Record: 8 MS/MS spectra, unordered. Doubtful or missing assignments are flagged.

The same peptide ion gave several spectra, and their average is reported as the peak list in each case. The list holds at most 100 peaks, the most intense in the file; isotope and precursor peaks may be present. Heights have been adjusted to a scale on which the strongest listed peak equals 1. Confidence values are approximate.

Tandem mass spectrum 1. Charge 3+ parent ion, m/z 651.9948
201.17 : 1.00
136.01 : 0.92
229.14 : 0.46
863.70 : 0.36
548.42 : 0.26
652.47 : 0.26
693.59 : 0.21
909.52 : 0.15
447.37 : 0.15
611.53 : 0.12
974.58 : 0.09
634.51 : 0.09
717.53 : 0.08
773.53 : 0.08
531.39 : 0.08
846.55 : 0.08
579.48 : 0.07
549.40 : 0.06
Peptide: DLYINNAIQM(ox)DVTGSRK 0.90
PTMs: oxidation on M10; Monoisotopic mass: 1952.9626 Da
Ions assigned: 136.01 Imm-Y | 201.17 a2 | 229.14 b2 | 447.37 y4 | 531.39 y5-17 | 548.42 y5 | 549.40 y5 13C | 611.53 y11^2 | 863.70 y15^2 | 909.52 y8

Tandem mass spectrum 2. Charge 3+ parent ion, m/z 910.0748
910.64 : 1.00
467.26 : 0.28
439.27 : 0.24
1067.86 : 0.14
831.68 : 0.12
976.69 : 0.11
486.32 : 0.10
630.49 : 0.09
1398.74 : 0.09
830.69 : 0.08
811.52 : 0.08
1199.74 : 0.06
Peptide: ANSGHPGLPM(ox)GC(cam)APMGHVLYDEVM(ox)R 0.20; or ANSGHPGLPMGC(cam)APM(ox)GHVLYDEVM(ox)R 0.20; or ANSGHPGLPM(ox)GC(cam)APM(ox)GHVLYDEVMR 0.15
The site of the modification is ambiguous.
Ions assigned (top candidate): 467.26 b5 | 811.52 y6-17 | 831.68 b9 | 1199.74 y21^2

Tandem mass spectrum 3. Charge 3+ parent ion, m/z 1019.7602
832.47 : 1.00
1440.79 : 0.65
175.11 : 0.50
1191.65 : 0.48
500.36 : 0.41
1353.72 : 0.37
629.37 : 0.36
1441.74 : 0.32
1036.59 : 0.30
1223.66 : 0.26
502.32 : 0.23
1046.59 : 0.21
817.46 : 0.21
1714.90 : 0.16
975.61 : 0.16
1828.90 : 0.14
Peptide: ASSDWVM(ox)SSMMN(deam)GTDSYGVTTGFGATSHR 0.25; or ASSDWVMSSMM(ox)N(deam)GTDSYGVTTGFGATSHR 0.15; or ASSDWVMSSM(ox)MN(deam)GTDSYGVTTGFGATSHR 0.15
The site of the modification is ambiguous.
Ions assigned (top candidate): 175.11 y1 | 500.36 y4 | 832.47 y8 | 1353.72 y13 | 1440.79 y14 | 1441.74 y14 13C | 1828.90 y18

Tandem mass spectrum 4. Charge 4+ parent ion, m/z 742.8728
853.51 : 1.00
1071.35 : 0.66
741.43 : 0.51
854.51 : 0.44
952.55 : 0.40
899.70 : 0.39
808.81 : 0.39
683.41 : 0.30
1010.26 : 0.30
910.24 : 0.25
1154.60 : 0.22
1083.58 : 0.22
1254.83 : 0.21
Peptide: AQVYTQHAYMRPLGVVAMVLGYDEEK 0.90
PTMs: none; Monoisotopic mass: 2967.4623 Da
Ions assigned: 683.41 y5 | 808.81 b14^2 | 853.51 y7 | 854.51 y7 13C | 952.55 y8 | 1071.35 y19^2 | 1083.58 y9 | 1154.60 y10

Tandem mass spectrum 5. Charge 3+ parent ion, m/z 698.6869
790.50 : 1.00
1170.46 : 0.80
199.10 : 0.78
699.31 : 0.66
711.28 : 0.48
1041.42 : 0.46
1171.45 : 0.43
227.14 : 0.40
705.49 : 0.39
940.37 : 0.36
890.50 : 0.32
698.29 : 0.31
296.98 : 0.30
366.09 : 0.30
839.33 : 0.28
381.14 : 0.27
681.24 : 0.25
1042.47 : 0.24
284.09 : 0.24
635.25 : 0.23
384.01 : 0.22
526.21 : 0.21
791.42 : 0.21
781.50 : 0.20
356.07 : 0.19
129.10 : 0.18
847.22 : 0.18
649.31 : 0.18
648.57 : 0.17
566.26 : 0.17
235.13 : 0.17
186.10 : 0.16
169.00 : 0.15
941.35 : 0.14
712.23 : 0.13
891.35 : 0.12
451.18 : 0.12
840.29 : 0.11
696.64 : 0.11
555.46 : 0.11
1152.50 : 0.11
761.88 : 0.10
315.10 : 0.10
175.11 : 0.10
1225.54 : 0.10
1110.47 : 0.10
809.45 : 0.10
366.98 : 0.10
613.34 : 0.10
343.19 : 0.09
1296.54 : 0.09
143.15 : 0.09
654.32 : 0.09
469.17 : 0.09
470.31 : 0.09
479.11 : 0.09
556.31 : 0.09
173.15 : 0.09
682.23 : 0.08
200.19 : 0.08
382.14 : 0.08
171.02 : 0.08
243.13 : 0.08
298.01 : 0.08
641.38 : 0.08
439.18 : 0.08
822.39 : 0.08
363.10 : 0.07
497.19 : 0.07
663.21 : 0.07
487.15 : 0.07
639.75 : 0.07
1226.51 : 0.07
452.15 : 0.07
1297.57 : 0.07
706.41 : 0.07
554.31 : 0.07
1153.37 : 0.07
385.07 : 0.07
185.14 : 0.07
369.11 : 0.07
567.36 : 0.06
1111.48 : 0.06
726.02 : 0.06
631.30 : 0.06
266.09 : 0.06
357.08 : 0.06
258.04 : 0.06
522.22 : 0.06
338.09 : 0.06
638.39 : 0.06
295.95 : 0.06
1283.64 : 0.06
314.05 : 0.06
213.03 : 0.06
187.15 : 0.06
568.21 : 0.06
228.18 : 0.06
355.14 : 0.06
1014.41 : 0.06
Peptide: EGQSIGIIADGEDKN(deam)GKPHK 0.99
PTMs: deamidation on N15; Monoisotopic mass: 2093.0389 Da
Ions assigned: 169.00 b2-18 | 266.09 y2-18 | 284.09 y2 | 296.98 b3-18 | 315.10 b3 | 363.10 y3-18 | 381.14 y3 | 382.14 y3 13C | 384.01 b4-18 | 487.15 a5 | 497.19 b5-18 | 566.26 y5 | 567.36 y5 13C | 613.34 y11^2 | 639.75 y12-18^2 | 663.21 y6-18 | 681.24 y6 | 682.23 y6 13C | 705.49 y13^2 | 761.88 y14^2 | 790.50 y15^2 | 809.45 y7 | 847.22 y16^2 | 890.50 y17^2 | 1041.42 b11 | 1042.47 b11 13C | 1110.47 y10 | 1111.48 y10 13C | 1152.50 b12-18 | 1153.37 b12-18 13C | 1170.46 b12 | 1171.45 b12 13C | 1225.54 y11 | 1226.51 y11 13C | 1296.54 y12 | 1297.57 y12 13C

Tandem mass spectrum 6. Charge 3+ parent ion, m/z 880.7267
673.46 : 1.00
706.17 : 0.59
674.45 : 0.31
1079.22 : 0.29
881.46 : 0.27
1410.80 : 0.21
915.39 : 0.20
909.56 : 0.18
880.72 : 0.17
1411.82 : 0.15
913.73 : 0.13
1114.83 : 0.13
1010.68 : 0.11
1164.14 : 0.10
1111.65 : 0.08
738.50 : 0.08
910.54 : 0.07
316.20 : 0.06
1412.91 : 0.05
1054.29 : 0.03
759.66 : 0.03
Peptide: DAEPASEDDANDPTTTTHVPSSIGGR 0.90
PTMs: none; Monoisotopic mass: 2639.1583 Da
Ions assigned: 316.20 b3 | 673.46 y7 | 674.45 y7 13C | 706.17 y14^2 | 909.56 y9 | 910.54 y9 13C | 913.73 y18^2 | 1010.68 y10 | 1079.22 y21^2 | 1111.65 y11 | 1114.83 y22^2 | 1410.80 y14 | 1411.82 y14 13C

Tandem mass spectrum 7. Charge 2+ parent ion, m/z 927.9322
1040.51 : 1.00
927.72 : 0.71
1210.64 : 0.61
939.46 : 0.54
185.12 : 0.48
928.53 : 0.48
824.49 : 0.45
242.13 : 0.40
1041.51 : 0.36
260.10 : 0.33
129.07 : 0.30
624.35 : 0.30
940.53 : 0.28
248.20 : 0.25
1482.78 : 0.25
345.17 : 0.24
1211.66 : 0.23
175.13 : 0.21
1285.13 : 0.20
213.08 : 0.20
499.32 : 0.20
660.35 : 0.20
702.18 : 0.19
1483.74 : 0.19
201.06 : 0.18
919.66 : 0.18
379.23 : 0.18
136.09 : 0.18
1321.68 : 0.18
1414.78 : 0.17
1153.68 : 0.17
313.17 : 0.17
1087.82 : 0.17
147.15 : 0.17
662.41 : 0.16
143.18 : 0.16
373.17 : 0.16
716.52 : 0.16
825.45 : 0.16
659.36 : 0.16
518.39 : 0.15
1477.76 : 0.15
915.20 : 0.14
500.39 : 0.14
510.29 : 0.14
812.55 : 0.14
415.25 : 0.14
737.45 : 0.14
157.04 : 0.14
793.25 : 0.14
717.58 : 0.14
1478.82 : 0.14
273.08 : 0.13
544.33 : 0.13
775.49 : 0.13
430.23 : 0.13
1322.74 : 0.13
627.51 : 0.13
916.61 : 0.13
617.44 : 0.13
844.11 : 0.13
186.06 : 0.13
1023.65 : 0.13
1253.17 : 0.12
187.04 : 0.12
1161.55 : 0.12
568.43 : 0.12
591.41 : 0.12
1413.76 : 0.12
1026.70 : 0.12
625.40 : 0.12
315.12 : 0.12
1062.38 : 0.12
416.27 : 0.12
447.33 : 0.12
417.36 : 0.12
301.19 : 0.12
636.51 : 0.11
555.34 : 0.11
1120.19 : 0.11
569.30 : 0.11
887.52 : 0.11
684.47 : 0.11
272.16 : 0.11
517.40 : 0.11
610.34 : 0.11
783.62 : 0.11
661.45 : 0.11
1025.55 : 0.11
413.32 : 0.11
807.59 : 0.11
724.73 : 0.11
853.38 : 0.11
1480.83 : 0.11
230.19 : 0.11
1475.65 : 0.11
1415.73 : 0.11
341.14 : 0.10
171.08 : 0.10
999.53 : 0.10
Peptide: DSGIGSQGITN(deam)SINMMTK 0.95; or DSGIGSQGITNSIN(deam)MMTK 0.05
The site of the modification is ambiguous.
PTMs: deamidation on N11; Monoisotopic mass: 1853.8499 Da; Protein match: NADP-dependent glyceraldehyde-3-phosphate dehydrogenase (GPN1, Q43272)
Ions assigned (top candidate): 129.07 y1-18 | 147.15 y1 | 175.13 a2 | 185.12 b2-18 | 230.19 y2-18 | 242.13 b3-18 | 248.20 y2 | 260.10 b3 | 345.17 a4 | 373.17 b4 | 379.23 y3 | 430.23 b5 | 499.32 b6-18 | 510.29 y4 | 517.40 b6 | 624.35 y5 | 625.40 y5 13C | 737.45 y6 | 824.49 y7 | 825.45 y7 13C | 916.61 b10 | 939.46 y8 | 940.53 y8 13C | 1040.51 y9 | 1041.51 y9 13C | 1153.68 y10 | 1210.64 y11 | 1211.66 y11 13C | 1321.68 y12-17 | 1322.74 y12-17 13C | 1482.78 y14 | 1483.74 y14 13C

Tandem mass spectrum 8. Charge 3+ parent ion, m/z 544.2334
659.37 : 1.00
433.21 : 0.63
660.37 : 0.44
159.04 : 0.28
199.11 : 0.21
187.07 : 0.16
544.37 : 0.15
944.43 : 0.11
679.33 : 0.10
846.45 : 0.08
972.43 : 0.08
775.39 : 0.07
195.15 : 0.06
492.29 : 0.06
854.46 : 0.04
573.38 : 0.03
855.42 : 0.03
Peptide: DAEVHGS(ph)PVPESNGR 0.90
PTMs: phosphorylation on S7; Monoisotopic mass: 1629.6784 Da
Ions assigned: 159.04 a2 | 187.07 b2 | 199.11 b4-18^2 | 433.21 y4 | 659.37 y6 | 660.37 y6 13C | 775.39 b8-98 | 944.43 a9 | 972.43 b9

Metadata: The sample is from Zea mays. Precursor fragmentation: HCD. Fragment m/z values are accurate only to about 0.5.